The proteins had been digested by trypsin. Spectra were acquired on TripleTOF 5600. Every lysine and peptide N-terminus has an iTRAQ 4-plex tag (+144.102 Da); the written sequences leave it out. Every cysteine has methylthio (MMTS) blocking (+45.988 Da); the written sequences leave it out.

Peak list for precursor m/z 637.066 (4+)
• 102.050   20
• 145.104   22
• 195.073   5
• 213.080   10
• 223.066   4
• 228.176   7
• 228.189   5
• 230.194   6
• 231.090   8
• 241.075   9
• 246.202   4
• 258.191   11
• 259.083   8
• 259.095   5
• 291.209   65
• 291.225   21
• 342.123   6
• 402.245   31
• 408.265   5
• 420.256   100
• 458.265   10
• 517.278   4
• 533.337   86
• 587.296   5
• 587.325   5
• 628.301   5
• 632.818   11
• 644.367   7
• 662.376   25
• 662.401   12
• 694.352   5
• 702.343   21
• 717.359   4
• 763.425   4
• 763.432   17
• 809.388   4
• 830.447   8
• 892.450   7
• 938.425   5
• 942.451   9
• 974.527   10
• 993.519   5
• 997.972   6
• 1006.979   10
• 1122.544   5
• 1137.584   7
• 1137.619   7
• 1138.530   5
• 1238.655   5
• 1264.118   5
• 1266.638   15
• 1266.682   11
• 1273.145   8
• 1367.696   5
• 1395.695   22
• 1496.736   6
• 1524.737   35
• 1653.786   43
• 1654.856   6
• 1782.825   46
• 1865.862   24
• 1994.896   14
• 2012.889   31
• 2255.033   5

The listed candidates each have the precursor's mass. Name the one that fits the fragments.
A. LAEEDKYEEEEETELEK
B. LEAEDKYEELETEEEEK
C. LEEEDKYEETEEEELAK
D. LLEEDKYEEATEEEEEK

Final answer: A, LAEEDKYEEEEETELEK. Count the b and y ions that match: 18 for A, 10 for B, 2 for C and 3 for D.

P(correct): 0.99
Assigned peaks:
- b_1, 258.191
- internal-EE, 259.095
- y_2-H2O, 402.245
- y_2, 420.256
- b_3, 458.265
- internal-EDK, 517.278
- y_3, 533.337
- b_4, 587.325
- precursor-NH3^4+, 632.818
- y_4-H2O, 644.367
- y_4, 662.376
- internal-KYEE, 694.352
- b_5, 702.343
- y_5, 763.432
- b_13^2+, 942.451
- b_6, 974.527
- b_7, 1137.619
- a_8, 1238.655
- b_8, 1266.638
- a_9, 1367.696
- b_9, 1395.695
- a_10, 1496.736
- b_10, 1524.737
- b_11, 1653.786
- b_12, 1782.825
- b_13-H2O, 1865.862
- b_14-H2O, 1994.896
- b_14, 2012.889
- b_16, 2255.033